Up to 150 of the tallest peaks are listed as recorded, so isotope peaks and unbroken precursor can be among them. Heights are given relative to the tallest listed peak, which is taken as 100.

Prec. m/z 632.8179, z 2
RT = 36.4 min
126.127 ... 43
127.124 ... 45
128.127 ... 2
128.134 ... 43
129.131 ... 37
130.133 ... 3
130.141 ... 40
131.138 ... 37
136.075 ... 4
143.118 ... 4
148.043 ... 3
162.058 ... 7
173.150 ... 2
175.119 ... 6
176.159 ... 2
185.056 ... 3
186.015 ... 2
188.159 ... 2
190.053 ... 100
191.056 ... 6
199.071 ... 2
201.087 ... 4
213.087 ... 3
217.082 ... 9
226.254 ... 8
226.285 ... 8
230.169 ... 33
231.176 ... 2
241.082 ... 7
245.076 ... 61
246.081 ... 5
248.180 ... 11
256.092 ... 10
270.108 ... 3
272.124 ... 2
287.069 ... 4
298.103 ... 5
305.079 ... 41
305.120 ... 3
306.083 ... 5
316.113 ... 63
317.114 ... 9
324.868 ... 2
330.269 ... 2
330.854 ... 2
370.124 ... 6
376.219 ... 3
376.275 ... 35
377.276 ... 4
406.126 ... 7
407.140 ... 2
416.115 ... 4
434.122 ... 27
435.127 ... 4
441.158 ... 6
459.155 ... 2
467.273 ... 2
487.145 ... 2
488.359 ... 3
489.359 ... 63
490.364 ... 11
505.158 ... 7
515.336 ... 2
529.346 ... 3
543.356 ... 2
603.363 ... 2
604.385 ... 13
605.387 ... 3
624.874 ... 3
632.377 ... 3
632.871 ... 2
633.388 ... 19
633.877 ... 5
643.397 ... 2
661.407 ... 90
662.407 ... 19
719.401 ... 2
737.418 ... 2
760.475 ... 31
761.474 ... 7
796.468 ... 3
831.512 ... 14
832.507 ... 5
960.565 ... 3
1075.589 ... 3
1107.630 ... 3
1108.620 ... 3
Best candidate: (+42.01)-M(+15.99)DEAVGDLK(+229.16)
Probability correct: 99%
PTMs: acetylation on the N-terminus, oxidation on M1 and a TMT 6/10/11-plex tag on K9; Theoretical neutral mass: 1263.6220 Da; Mass error: -0.6 ppm; Bond coverage: 8 of 8; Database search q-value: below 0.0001; Source protein: Pachytene checkpoint protein 2 homolog (TRIP13, Q15645); Location: 1-9; Protein's organism: Homo sapiens; Precursor neutral mass: 1263.621 Da
Labelled peaks: 190.05 b1 | 661.41 y4 | 489.36 y2 | 316.11 internal DEA | 245.08 internal DE | 127.12 reporter ion | 126.13 reporter ion | 128.13 reporter ion | 305.08 b2 | 130.14 reporter ion | 129.13 reporter ion | 131.14 reporter ion | 376.28 y1 | 230.17 whole tag | 760.48 y5 | 434.12 b3 | 662.41 y4+i | 831.51 y6 | 604.39 y3 | 490.36 y2+i | 217.08 internal DE-CO | 317.11 internal DEA+i | 241.08 b2-CH4SO | 505.16 b4 | 162.06 a1 | 406.13 a3 | 761.47 y5+i | 191.06 b1+i | 370.12 b3-CH4SO | 441.16 b4-CH4SO | 298.10 internal DEA-H2O | 246.08 internal DE+i | 306.08 b2+i | 416.12 b3-H2O | 377.28 y1+i | 201.09 internal EA | 435.13 b3+i | 287.07 b2-H2O | 605.39 y3+i | 130.13 reporter ion | 1075.59 y8 | 487.15 b4-H2O | 231.18 whole tag+i | 272.12 internal VGD | 643.40 y4-H2O | 128.13 reporter ion

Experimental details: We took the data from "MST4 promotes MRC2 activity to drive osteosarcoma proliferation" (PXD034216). Biological source: Homo sapiens. Recorded for this sample: strain: SaOS-2; material: osteosarcoma cells; tmt mix: MST4 overexpression and empty vector control, three replicates each. Protease used: trypsin. Acquired on Orbitrap Fusion with HCD.